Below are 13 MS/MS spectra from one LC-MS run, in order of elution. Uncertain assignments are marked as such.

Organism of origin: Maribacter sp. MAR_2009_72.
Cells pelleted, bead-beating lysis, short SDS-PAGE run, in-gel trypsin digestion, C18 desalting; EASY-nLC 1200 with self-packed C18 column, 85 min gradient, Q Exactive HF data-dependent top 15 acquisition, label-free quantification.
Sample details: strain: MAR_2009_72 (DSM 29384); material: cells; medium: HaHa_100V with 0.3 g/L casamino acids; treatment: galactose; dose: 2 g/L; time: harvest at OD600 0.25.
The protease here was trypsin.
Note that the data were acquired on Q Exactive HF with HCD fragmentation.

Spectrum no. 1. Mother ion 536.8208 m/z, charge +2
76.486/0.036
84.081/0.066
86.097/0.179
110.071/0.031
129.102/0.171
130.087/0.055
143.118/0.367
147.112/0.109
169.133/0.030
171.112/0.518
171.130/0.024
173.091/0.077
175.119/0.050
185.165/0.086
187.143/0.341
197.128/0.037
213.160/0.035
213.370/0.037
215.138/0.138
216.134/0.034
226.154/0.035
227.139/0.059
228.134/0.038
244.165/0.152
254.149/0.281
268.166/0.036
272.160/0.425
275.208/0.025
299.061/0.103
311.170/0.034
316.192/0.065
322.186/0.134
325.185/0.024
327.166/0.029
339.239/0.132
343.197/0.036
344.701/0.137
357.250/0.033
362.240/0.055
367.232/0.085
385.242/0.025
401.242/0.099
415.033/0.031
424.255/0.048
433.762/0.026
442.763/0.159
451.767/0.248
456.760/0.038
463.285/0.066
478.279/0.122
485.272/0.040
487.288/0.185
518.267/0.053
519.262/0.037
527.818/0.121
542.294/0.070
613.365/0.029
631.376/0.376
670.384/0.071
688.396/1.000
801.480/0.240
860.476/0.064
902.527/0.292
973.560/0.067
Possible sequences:
* VATLGPATSKK [confident]
Mods: none; Bonds covered: 9 of 10; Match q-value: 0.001; Residues whose order the peaks leave open: P6-A7
Marked peaks: 147.112 y1, 275.208 y2, 362.240 y3, 463.285 y4, 631.376 y6, 316.192 y6++, 688.396 y7, 344.701 y7++, 801.480 y8, 401.242 y8++, 902.527 y9, 451.767 y9++, 973.560 y10, 487.288 y10++, 171.112 b2, 272.160 b3, 385.242 b4, 129.102 y1-H2O, 130.087 y1-NH3, 613.365 y6-H2O, 670.384 y7-H2O, 442.763 y9-H2O++, 478.279 y10-H2O++, 254.149 b3-H2O, 367.232 b4-H2O, 424.255 b5-H2O, 143.118 a2, 244.165 a3, 357.250 a4, 527.818 prec-H2O++, 173.091 internal AT, 187.143 internal TL-CO, 197.128 internal TL-H2O, 215.138 internal TL, 216.134 internal SK, 268.166 internal LGP, 327.166 internal GPAT, 343.197 internal ATLG, 485.272 internal PATSK, 84.081 immonium K-NH3, 86.097 immonium L/I

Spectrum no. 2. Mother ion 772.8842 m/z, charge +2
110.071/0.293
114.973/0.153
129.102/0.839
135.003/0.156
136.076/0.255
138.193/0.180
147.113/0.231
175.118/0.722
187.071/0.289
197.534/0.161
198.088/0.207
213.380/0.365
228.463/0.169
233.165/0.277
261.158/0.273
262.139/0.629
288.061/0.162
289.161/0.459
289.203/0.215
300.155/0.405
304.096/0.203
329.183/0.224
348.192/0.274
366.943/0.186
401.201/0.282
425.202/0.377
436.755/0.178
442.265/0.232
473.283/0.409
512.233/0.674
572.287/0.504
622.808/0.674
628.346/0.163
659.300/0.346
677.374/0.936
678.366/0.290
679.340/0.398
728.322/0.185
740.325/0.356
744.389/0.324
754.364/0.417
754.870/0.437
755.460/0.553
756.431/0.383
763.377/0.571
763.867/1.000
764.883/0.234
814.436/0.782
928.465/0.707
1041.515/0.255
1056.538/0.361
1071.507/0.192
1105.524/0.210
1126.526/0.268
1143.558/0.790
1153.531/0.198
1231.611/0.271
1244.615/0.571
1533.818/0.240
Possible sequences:
* GEITSQNHGFAINR at M+1 [confident]
Mods: none; Bonds covered: 10 of 13; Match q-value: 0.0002; Residues whose order the peaks leave open: G1-E2, G9-F10, A11-I12
Marked peaks: 175.118 y1, 289.161 y2, 473.283 y4, 677.374 y6, 814.436 y7, 928.465 y8, 1056.538 y9, 1143.558 y10, 572.287 y10++, 1244.615 y11, 622.808 y11++, 679.340 y12++, 187.071 b2, 300.155 b3, 401.201 b4, 1126.526 y10-NH3, 425.202 b8-H2O++, 763.377 prec-H2O++, 763.867 prec-NH3++, 110.071 immonium H

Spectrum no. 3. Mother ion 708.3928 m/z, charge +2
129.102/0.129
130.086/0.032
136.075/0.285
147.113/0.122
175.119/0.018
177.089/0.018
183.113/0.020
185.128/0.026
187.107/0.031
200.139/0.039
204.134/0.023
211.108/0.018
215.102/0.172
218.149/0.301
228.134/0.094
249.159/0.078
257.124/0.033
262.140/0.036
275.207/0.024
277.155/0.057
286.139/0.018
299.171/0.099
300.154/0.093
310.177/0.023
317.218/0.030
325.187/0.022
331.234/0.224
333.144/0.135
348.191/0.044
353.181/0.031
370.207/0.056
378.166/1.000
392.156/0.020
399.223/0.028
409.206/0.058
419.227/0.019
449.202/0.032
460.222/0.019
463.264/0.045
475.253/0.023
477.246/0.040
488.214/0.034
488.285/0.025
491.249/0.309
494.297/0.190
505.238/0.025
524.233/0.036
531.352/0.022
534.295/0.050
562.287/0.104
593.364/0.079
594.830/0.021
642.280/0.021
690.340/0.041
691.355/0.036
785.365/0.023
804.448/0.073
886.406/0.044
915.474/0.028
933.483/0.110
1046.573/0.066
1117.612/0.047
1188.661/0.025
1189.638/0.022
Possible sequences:
* LNAAIEGTDLE(+14.02)KK [probable]
Mods: methylation on E11; Bonds covered: 8 of 12; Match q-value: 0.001; Residues whose order the peaks leave open: L1-N2, G7-D9, L10-E11
Marked peaks: 147.113 y1, 275.207 y2, 531.352 y4, 804.448 y7, 933.483 y8, 1046.573 y9, 1117.612 y10, 1188.661 y11, 594.830 y11++, 228.134 b2, 299.171 b3, 370.207 b4, 129.102 y1-H2O, 130.086 y1-NH3, 915.474 y8-H2O, 211.108 b2-NH3, 353.181 b4-NH3, 200.139 a2

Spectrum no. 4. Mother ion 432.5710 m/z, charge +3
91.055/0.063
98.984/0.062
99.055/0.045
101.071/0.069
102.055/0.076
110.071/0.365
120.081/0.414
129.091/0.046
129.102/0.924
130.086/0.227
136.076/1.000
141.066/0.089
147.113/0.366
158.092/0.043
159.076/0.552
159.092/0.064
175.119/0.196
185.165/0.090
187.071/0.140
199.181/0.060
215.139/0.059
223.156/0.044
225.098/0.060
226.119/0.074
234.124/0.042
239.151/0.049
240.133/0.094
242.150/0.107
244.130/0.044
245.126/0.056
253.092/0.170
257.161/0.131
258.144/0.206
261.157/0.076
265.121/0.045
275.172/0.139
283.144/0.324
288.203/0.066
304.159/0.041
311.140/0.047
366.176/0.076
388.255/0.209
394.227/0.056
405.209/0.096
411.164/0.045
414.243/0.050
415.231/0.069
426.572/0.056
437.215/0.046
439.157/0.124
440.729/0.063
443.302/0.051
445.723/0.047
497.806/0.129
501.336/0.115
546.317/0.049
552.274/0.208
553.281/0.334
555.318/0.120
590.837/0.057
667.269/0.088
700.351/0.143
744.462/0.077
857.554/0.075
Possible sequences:
* DADHIDKLIQK [confident]
Mods: none; Bonds covered: 10 of 10; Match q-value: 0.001; Residues whose order the peaks leave open: none
Marked peaks: 147.113 y1, 275.172 y2, 388.255 y3, 501.336 y4, 744.462 y6, 857.554 y7, 497.806 y8++, 555.318 y9++, 590.837 y10++, 394.227 y10+++, 187.071 b2, 439.157 b4, 667.269 b6, 129.102 y1-H2O, 130.086 y1-NH3, 257.161 y2-H2O, 258.144 y2-NH3, 546.317 y9-H2O++, 445.723 b8-H2O++, 159.076 a2, 411.164 a4, 426.572 prec-H2O+++, 366.176 internal DHI, 437.215 internal ADHI, 101.071 immonium Q, 110.071 immonium H

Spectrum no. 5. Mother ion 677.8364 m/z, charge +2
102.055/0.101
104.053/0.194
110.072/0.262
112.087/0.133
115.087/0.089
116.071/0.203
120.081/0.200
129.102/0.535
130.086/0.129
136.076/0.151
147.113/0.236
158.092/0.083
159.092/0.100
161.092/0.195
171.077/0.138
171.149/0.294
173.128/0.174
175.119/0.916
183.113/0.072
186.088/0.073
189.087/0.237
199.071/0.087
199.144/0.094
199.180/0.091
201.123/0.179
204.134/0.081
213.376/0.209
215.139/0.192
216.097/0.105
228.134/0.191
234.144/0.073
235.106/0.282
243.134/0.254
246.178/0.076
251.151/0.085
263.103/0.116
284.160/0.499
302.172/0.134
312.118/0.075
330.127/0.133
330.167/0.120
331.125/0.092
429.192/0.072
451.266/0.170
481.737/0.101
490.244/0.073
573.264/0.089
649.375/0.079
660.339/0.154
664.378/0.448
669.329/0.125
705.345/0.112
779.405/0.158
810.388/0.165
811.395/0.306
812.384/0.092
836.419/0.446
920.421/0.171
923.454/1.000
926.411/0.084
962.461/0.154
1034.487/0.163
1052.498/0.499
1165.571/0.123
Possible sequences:
* TSLESGDNVYLR at M+1 [confident]
Mods: none; Bonds covered: 8 of 11; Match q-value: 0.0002; Residues whose order the peaks leave open: T1-S2, N8-V9, Y10-L11
Marked peaks: 175.119 y1, 451.266 y3, 664.378 y5, 779.405 y6, 836.419 y7, 923.454 y8, 1052.498 y9, 1165.571 y10, 189.087 b2, 302.172 b3, 158.092 y1-NH3, 1034.487 y9-H2O, 171.077 b2-H2O, 284.160 b3-H2O, 161.092 a2, 173.128 internal SL-CO, 183.113 internal SL-H2O, 201.123 internal SL, 215.139 internal LE-CO, 243.134 internal LE, 330.167 internal SLE, 102.055 immonium E, 112.087 immonium R-NH3, 136.076 immonium Y

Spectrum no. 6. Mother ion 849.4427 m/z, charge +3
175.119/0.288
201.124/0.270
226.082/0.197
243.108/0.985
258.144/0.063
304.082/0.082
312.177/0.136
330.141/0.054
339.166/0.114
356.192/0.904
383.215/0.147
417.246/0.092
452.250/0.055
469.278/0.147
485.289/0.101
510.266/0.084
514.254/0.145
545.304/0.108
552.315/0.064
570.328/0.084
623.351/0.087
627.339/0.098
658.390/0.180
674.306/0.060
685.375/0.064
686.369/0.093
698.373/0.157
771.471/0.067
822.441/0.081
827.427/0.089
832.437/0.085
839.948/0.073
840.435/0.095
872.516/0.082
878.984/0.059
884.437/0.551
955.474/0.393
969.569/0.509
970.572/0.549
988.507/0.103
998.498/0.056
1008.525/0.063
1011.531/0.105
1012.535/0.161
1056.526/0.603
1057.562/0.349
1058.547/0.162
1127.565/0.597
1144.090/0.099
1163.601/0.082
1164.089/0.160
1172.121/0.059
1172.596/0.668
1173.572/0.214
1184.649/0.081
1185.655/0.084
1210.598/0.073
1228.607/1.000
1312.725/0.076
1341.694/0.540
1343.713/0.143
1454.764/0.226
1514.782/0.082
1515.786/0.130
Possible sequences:
* TVGGNTEELKSDQQ(+0.98)SPTIIQLER at M+2 [unlikely]
* TVGGNTEELKSDQ(+0.98)QSPTIIQLER at M+2 [unlikely]
* TVGGNTEELKSDQQSPTIIQLER at M+3 [unlikely]
* TVGGN(+0.98)TEELKSDQQSPTIIQLER at M+2 [unlikely]
Deamidation and a 13C precursor both add about 1 Da.
Marked peaks (first sequence): 175.119 y1, 417.246 y3, 545.304 y4, 658.390 y5, 771.471 y6, 872.516 y7, 969.569 y8, 485.289 y8++, 1185.655 y10, 1515.786 y13, 822.441 y14++, 878.984 y15++, 1058.547 y18++, 1144.090 y20++, 1172.596 y21++, 201.124 b2, 258.144 b3, 1163.601 y21-H2O++, 1164.089 y21-NH3++, 330.141 internal GGNT, 970.572 y8 M+1

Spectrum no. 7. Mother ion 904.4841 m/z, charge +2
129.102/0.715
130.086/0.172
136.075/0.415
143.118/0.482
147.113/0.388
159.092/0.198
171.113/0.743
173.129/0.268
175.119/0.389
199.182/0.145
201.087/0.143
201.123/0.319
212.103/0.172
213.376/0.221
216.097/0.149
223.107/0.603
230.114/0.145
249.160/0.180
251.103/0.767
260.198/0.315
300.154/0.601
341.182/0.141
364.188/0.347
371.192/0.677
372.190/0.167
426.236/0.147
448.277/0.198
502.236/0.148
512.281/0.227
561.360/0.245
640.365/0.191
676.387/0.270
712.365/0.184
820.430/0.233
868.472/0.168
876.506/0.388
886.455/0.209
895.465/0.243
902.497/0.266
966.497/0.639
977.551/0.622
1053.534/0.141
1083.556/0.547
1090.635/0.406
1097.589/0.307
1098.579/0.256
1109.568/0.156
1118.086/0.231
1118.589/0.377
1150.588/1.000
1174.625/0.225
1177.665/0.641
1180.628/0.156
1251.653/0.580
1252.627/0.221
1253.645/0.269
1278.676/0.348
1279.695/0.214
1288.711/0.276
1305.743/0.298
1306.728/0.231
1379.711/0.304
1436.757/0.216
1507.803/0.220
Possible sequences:
* AVEAMQSLTSIDLSTIK at M+1 [confident]
Mods: none; Bonds covered: 13 of 16; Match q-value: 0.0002; Residues whose order the peaks leave open: A1-V2, S10-I11, S14-T15
Marked peaks: 147.113 y1, 260.198 y2, 448.277 y4, 561.360 y5, 676.387 y6, 876.506 y8, 977.551 y9, 1090.635 y10, 1177.665 y11, 1436.757 y13, 1507.803 y14, 171.113 b2, 300.154 b3, 371.192 b4, 502.236 b5, 129.102 y1-H2O, 130.086 y1-NH3, 1288.711 y12-NH3, 143.118 a2, 895.465 prec-NH3++

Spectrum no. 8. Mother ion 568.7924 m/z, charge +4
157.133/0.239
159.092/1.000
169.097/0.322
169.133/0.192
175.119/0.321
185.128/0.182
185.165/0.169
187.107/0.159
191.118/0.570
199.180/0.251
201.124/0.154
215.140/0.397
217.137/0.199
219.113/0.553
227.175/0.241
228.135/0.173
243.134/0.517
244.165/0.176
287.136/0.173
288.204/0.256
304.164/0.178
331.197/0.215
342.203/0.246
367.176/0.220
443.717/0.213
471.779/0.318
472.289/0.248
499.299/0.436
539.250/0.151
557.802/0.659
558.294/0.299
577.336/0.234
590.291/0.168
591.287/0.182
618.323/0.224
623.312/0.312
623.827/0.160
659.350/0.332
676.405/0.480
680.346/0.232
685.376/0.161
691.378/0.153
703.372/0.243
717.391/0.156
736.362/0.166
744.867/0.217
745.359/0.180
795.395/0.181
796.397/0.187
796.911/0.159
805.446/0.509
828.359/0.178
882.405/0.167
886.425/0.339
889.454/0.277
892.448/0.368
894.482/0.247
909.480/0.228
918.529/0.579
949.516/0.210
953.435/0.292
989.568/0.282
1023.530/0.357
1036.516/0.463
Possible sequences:
* LEVITPEENMGDIVGDLNRR at M+2 [possible]
* IEVITPEENMGDIVGDLNRR at M+2 [possible]
I/L variants: identical fragment masses.
Marked peaks (first sequence): 175.119 y1, 471.779 y8++, 557.802 y10++, 680.346 y12++, 744.867 y13++, 243.134 b2, 342.203 b3, 736.362 y13-NH3++, 215.140 a2

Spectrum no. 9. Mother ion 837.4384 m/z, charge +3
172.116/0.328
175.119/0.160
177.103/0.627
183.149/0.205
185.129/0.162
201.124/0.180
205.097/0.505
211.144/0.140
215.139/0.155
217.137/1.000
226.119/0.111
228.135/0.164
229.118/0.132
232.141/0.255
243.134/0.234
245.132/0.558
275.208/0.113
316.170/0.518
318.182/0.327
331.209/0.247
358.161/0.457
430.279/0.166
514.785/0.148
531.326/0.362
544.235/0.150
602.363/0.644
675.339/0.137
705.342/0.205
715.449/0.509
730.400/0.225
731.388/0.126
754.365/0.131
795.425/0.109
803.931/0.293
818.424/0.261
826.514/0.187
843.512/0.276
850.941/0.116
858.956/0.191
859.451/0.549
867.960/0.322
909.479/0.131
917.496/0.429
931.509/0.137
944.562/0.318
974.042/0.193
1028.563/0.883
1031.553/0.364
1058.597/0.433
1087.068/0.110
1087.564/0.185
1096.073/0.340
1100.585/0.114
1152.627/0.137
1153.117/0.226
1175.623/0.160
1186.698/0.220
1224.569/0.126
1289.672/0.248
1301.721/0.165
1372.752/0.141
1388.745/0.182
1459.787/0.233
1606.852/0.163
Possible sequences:
* GFLEDLVQFSADKNTQLATVVGR at M+2 [confident]
Mods: none; Bonds covered: 21 of 22; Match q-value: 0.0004; Residues whose order the peaks leave open: G1-F2
Marked peaks: 175.119 y1, 232.141 y2, 331.209 y3, 430.279 y4, 531.326 y5, 602.363 y6, 715.449 y7, 843.512 y8, 944.562 y9, 1058.597 y10, 1186.698 y11, 1301.721 y12, 1372.752 y13, 1459.787 y14, 730.400 y14++, 1606.852 y15, 803.931 y15++, 867.960 y16++, 917.496 y17++, 974.042 y18++, 1031.553 y19++, 1096.073 y20++, 1152.627 y21++, 205.097 b2, 318.182 b3, 675.339 b6, 795.425 y15-NH3++, 858.956 y16-H2O++, 859.451 y16-NH3++, 1087.068 y20-H2O++, 1087.564 y20-NH3++, 544.235 b5-H2O, 177.103 a2, 185.129 internal LA, 201.124 internal TV, 215.139 internal LE-CO, 228.135 internal VQ, 229.118 internal DL, 243.134 internal LE, 358.161 internal LED

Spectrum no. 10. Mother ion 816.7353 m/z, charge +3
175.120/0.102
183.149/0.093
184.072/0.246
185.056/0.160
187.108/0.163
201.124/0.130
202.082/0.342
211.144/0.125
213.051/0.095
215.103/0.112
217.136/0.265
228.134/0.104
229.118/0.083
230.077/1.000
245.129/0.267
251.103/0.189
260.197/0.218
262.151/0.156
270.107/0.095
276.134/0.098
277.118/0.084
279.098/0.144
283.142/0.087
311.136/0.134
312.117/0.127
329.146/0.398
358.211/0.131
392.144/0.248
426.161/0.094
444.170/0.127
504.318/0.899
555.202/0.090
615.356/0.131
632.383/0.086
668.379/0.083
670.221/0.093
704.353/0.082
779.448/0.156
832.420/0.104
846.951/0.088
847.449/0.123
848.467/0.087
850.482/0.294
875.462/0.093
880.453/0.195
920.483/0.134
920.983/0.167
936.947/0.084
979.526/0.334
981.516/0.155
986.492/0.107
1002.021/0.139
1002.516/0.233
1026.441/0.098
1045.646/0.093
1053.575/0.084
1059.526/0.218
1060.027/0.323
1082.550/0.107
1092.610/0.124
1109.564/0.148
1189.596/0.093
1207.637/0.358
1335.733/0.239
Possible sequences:
* NDVDYFEDIKDIEAFQPFLK at M+2 [confident]
Mods: none; Bonds covered: 14 of 19; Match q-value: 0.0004; Residues whose order the peaks leave open: N1-D2, E7-I9, P17-F18, L19-K20
Marked peaks: 260.197 y2, 504.318 y4, 632.383 y5, 779.448 y6, 850.482 y7, 979.526 y8, 1092.610 y9, 1207.637 y10, 1335.733 y11, 846.951 y14++, 920.483 y15++, 1002.021 y16++, 1059.526 y17++, 230.077 b2, 329.146 b3, 444.170 b4, 615.356 y5-NH3, 213.051 b2-NH3, 311.136 b3-H2O, 312.117 b3-NH3, 426.161 b4-H2O, 202.082 a2, 187.108 internal DV-CO, 201.124 internal DI-CO, 215.103 internal DV, 217.136 internal PF-CO, 229.118 internal DI, 245.129 internal PF, 251.103 internal DY-CO, 276.134 internal FQ, 277.118 internal FE, 279.098 internal DY, 358.211 internal PFL, 392.144 internal FED, 847.449 y14++ M+1, 920.983 y15++ M+1, 1002.516 y16++ M+1, 1060.027 y17++ M+1

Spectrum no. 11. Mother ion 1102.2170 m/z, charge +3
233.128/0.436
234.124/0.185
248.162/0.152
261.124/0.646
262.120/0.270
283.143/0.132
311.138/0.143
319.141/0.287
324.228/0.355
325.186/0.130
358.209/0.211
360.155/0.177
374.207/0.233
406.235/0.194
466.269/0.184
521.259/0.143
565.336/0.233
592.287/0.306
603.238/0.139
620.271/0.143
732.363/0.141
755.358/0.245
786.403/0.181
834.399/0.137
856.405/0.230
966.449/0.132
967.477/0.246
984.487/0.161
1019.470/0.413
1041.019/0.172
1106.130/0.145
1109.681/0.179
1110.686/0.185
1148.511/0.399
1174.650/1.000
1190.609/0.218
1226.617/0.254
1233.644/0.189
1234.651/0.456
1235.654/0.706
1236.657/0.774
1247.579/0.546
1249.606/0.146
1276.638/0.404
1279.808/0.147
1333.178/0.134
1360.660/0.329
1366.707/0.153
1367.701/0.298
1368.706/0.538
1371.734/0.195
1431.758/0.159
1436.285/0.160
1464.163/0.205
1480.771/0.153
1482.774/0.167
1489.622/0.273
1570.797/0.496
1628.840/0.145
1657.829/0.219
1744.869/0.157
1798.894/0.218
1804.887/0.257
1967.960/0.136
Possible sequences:
* ETFPYITAGEILYFSSDGHPGLGGLDVFATK at M+2 [probable]
Mods: none; Bonds covered: 13 of 30; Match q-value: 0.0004; Residues whose order the peaks leave open: E1-Y5, T7-A8, G9-I11, S16-D17, G18-H19, P20-D26, F28-A29, T30-K31
Marked peaks: 248.162 y2, 466.269 y4, 565.336 y5, 1174.650 y12, 1368.706 y14, 1570.797 y16, 1657.829 y17, 1804.887 y18, 1967.960 y19, 984.487 y19++, 1041.019 y20++, 1190.609 y23++, 1276.638 y25++, 1333.178 y26++, 360.155 b3-H2O, 620.271 b5-H2O, 834.399 b7-H2O, 1360.660 b26-H2O++, 325.186 internal PGLG, 374.207 internal PYI

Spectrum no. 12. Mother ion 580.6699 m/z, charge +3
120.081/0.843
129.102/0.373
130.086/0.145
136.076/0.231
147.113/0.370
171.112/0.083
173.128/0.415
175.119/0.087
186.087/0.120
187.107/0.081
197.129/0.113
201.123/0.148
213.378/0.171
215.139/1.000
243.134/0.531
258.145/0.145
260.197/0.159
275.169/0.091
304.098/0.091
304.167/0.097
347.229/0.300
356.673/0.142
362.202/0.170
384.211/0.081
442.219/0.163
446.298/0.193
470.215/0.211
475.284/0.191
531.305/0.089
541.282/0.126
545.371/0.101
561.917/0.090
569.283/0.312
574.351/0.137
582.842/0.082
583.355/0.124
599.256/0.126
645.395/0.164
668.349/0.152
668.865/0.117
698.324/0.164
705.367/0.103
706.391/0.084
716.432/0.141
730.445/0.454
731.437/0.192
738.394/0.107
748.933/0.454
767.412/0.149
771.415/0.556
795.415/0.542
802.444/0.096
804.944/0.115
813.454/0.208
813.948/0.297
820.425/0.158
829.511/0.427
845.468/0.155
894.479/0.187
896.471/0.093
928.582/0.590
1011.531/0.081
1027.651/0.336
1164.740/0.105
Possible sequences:
* LEANFHVVVGQVVSIK at M+1 [confident]
Mods: none; Bonds covered: 11 of 15; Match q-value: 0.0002; Protein: Cell division protein FtsA (ftsA, A0A1H4JFH8); Residues whose order the peaks leave open: A3-H6, G10-Q11
Marked peaks: 147.113 y1, 260.197 y2, 347.229 y3, 446.298 y4, 545.371 y5, 730.445 y7, 829.511 y8, 928.582 y9, 1027.651 y10, 748.933 y14++, 813.454 y15++, 243.134 b2, 356.673 b6++, 129.102 y1-H2O, 130.086 y1-NH3, 574.351 y11-NH3++, 804.944 y15-NH3++, 215.139 a2, 173.128 internal SI-CO, 186.087 internal AN, 187.107 internal VS, 201.123 internal SI, 470.215 internal ANFH, 120.081 immonium F, 813.948 y15++ M+1

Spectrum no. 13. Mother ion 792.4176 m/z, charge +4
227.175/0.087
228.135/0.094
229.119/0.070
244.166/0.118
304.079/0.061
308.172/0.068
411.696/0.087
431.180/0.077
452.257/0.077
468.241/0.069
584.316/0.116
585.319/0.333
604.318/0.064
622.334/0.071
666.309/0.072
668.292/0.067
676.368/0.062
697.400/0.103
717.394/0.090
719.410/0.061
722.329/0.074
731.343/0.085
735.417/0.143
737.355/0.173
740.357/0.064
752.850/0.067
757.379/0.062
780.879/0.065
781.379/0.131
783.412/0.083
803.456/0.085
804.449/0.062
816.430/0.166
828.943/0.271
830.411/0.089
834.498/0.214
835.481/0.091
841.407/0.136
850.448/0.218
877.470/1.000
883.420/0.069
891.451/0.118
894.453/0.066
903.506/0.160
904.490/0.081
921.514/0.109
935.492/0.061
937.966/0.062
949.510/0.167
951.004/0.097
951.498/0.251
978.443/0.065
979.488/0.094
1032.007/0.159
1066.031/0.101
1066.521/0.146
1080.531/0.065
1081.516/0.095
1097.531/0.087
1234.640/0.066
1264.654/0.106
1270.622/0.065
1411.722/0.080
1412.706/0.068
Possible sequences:
* LGHLNSLVSIDDFPPTEQDIAVKNELTAK at M+2 [probable]
Mods: none; Bonds covered: 9 of 28; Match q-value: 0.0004; Protein: Sortilin, neurotensin receptor 3 (SAMN05192545_3238, A0ABY0UW89); Residues whose order the peaks leave open: L1-H3, L4-S6, V8-S9, P15-V22, K23-K29
Marked peaks: 803.456 y7, 828.943 y15++, 877.470 y16++, 585.319 y16+++, 951.004 y17++, 1066.031 y19++, 308.172 b3, 622.334 b6, 735.417 b7, 921.514 b9, 1264.654 b12, 1411.722 b13, 604.318 b6-H2O, 903.506 b9-H2O, 904.490 b9-NH3, 452.257 b9-H2O++, 228.135 internal LN, 229.119 internal ID, 431.180 internal SIDD, 668.292 internal PPTEQD, 951.498 y17++ M+1